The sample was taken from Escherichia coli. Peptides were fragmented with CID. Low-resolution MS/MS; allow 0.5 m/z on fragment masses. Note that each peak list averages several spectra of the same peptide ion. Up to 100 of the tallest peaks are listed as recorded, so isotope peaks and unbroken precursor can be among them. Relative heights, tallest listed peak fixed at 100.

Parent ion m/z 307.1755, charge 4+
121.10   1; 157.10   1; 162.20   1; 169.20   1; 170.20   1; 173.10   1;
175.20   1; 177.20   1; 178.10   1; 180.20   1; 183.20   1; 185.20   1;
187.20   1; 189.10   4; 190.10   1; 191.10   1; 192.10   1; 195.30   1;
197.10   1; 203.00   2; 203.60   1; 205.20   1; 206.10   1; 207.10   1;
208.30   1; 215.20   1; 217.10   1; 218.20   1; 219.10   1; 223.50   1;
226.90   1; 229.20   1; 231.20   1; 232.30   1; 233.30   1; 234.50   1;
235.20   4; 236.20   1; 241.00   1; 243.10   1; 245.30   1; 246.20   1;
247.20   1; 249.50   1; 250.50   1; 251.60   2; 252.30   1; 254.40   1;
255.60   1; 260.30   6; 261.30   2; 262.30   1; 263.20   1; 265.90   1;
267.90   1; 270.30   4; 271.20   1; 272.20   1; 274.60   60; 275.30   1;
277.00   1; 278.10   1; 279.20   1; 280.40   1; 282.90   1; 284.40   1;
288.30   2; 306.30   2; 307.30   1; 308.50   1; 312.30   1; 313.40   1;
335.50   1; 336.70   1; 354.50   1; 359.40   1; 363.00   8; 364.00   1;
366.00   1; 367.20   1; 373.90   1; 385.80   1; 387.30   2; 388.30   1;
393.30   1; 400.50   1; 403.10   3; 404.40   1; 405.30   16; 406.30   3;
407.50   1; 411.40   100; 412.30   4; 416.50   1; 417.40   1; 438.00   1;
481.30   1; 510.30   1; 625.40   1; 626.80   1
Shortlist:
- HPAVPVDVVHR: high, 99%
Chemical formula: C55H88N18O14
Matched intensity: 74%
Source protein: FKBP-type 22 kDa peptidyl-prolyl cis-trans isomerase (fklB, P0A9L3)
Location: 50-60
Identified fragments:
235.20  b2
251.60  b5(2+)
274.60  y7(3+)
288.30  b3-18
363.00  y6(2+)
405.30  b4
406.30  b4 M+1
411.40  y3 or y7(2+)